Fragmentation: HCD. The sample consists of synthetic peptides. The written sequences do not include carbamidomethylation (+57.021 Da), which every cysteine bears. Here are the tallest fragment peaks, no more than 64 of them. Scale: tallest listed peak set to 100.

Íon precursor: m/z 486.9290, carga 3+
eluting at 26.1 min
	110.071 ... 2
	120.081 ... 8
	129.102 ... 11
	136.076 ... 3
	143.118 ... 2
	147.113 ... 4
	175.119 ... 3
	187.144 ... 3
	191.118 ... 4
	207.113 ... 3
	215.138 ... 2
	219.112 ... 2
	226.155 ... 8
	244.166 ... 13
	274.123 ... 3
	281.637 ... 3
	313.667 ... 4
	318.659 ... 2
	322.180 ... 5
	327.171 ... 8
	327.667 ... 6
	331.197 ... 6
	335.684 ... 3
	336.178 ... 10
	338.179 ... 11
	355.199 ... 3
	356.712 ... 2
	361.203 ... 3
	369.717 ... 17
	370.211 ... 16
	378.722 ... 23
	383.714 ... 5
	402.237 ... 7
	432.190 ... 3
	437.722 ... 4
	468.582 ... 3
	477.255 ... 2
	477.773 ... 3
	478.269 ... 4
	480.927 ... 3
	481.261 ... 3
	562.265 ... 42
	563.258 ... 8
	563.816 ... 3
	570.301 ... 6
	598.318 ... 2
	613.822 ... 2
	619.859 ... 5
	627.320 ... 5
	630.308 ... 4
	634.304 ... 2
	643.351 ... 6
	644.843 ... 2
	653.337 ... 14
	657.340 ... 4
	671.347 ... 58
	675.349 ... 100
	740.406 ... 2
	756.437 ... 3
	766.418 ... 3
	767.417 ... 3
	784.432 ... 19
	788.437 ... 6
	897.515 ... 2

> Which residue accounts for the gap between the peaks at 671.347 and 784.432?
The difference is 113.085, which corresponds to leucine or isoleucine (L/I), residue mass 113.084.

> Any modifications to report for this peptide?
Nope.

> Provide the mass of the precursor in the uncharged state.
1457.765 Da, calculated as (m/z − 1.00728) × 3.

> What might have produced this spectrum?
GLRENTIICASPK
Confidence in the match: secure

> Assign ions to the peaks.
{"129.102": "y(1)-H2O", "143.118": "a(2)", "147.113": "y(1)", "187.144": "int TI-CO", "215.138": "int TI", "226.155": "y(2)-H2O", "244.166": "y(2)", "274.123": "int IC", "281.637": "y(5)^2", "327.171": "b(6)-H2O^2", "327.667": "b(6)-NH3^2", "331.197": "y(3)", "336.178": "b(6)^2", "338.179": "y(6)^2", "383.714": "b(7)-H2O^2", "402.237": "y(4)", "432.190": "int ICAS", "480.927": "precursor-H2O^3", "481.261": "precursor-H2O^3 M+1", "562.265": "y(5)", "570.301": "b(5)", "643.351": "a(6)", "644.843": "y(11)^2", "653.337": "b(6)-H2O", "657.340": "y(6)-H2O", "671.347": "b(6)", "675.349": "y(6)", "756.437": "a(7)", "766.418": "b(7)-H2O", "784.432": "b(7)", "788.437": "y(7)", "897.515": "b(8)"}